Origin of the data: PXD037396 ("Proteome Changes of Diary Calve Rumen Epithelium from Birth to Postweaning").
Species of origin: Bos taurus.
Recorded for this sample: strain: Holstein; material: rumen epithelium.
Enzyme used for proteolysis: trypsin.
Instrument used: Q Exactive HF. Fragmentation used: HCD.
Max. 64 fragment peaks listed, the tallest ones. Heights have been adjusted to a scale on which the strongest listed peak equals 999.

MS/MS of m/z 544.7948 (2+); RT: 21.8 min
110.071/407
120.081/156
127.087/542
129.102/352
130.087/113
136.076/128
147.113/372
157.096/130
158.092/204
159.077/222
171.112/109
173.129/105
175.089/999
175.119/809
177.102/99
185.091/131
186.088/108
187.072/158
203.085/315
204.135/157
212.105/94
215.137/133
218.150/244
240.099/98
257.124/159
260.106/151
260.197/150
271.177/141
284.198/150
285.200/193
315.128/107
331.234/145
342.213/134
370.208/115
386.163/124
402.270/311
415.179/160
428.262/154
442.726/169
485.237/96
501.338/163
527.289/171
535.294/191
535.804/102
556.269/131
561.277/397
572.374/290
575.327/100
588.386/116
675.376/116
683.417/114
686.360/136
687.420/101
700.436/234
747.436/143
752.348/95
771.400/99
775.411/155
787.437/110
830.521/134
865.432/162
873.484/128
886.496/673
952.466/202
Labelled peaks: 129.10 is y1-H2O, 130.09 is y1-NH3, 147.11 is y1, 175.09 is a2, 203.09 is b2, 218.15 is y2, 260.11 is b3, 284.20 is internal VAL, 315.13 is internal GEQ, 331.23 is y3, 370.21 is internal QAVA, 386.16 is internal GEQA, 402.27 is y4, 501.34 is y5, 572.37 is y6, 700.44 is y7, 886.50 is y9
Potential peptides:
1) AMGEQAVALAK: confident, 99%
Modifications: none
Precursor error: +5.0 ppm
Intensity explained: 38%
Bonds covered: 9 of 10
Organism: Bos taurus
Neutral mass: 1087.575 Da